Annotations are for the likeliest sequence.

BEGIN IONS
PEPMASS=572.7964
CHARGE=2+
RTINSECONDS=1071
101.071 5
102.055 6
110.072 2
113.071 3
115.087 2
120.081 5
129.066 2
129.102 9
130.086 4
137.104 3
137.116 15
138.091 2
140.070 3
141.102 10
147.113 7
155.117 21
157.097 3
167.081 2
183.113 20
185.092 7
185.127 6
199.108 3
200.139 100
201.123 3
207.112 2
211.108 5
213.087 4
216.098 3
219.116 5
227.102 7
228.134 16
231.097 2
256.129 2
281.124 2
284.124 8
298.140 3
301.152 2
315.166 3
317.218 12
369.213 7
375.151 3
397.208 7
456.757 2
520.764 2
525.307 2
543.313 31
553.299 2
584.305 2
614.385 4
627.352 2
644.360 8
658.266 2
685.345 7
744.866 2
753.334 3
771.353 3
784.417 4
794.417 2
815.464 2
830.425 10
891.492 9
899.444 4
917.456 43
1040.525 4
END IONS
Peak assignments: {"147.113": "y1", "317.218": "y3", "543.313": "y5", "644.360": "y6", "830.425": "y8", "917.456": "y9", "228.134": "b2", "315.166": "b3", "129.102": "y1-H2O", "130.086": "y1-NH3", "525.307": "y5-H2O", "899.444": "y9-H2O", "211.108": "b2-NH3", "298.140": "b3-NH3", "200.139": "a2", "183.113": "internal-IS-H2O", "199.108": "internal-TP", "201.123": "internal-IS", "213.087": "internal-ET-H2O", "227.102": "internal-PE", "231.097": "internal-ET", "284.124": "internal-PEG", "375.151": "internal-SGET", "397.208": "internal-PEGI", "102.055": "imm. E"}
Top candidate: NISGETPEGIK (99%)
Calculated mass: 1143.5772 Da
Share of listed intensity explained: 66%
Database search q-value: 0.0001
From protein: HMG box transcription factor BBX (BBX, Q8WY36)
Precursor neutral mass: 1143.578 Da
Order not fixed by the main ion series: N1-I2, G4-E5, P7-E8, G9-I10

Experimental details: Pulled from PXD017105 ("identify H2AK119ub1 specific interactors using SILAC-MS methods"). The specimen is from Homo sapiens. Experimental condition: strain: HEK293T; material: nuclear extract pull-down; extract: mononucleosome pull-down, in-gel digest; bait: H2AK119ub1 mononucleosome and unmodified H2A mononucleosome mixed. Peptides were generated by digestion with trypsin. Acquisition: HCD on Q Exactive.